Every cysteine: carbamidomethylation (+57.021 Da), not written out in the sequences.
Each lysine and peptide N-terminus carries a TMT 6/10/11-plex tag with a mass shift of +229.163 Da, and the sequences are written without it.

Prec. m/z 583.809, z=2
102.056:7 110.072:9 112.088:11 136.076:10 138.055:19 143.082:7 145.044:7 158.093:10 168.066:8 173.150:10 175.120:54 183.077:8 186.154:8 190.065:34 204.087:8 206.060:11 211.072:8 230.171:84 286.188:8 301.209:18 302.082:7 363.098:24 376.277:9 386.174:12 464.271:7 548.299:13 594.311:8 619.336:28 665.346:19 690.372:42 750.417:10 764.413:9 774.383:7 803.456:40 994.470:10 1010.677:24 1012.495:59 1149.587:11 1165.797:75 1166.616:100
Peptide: YNSAVNNR
Confidence: 0.99
Explained intensity: 38%
Termini: one end was not made by the enzyme
Residues the ladder does not order: N2-S3
Explained peaks:
175.120: y1
774.383: y7
594.311: b3
665.346: b4
764.413: b5
158.093: y1-17
386.174: y3-17
1166.616: precursor
112.088: immonium R-17
136.076: immonium Y
230.171: tag ion

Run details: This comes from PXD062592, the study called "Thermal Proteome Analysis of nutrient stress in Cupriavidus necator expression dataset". Species of origin: Cupriavidus necator H16. Recorded for this sample: strain: H16; material: cells. Digestion of the proteins employed trypsin. The instrument in this experiment was Q Exactive. Where isotope peaks gave a fragment's charge, it was converted to its singly charged m/z.